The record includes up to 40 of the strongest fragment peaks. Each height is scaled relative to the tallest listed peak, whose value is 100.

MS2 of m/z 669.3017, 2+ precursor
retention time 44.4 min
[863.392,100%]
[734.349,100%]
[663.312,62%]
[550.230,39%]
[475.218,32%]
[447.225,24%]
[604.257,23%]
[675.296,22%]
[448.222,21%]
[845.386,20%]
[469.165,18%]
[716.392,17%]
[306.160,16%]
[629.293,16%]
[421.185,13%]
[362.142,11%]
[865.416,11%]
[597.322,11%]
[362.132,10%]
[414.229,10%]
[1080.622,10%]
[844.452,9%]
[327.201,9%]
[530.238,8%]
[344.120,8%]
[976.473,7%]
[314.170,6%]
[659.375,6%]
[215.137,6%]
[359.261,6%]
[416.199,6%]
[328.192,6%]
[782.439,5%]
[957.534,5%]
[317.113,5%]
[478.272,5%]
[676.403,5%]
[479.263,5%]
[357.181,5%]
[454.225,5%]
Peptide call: [Gln->pyro-Glu]-QSYIEALEDMR, probability 0.99
Modified residues: cyclisation to pyroglutamate on the N-terminus
Share of listed intensity explained: 69%
Observed mass: 1336.589 Da
Order taken from the database: Q1-Y3, M10-R11
Marked peaks: 306.160 is y2+, 421.185 is y3+, 550.230 is y4+, 663.312 is y5+, 734.349 is y6+, 863.392 is y7+, 976.473 is y8+, 362.132 is b3+, 475.218 is b4+, 604.257 is b5+, 675.296 is b6+, 845.386 is y7-H2O+, 344.120 is b3-H2O+, 447.225 is a4+, 314.170 is IEA internal

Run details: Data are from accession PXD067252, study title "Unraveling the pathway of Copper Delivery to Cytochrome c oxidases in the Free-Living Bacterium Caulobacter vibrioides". Sample source (organism): Caulobacter vibrioides NA1000. The sample: strain: NA1000; material: whole cells. Digestion: trypsin. MS instrument: timsTOF Pro.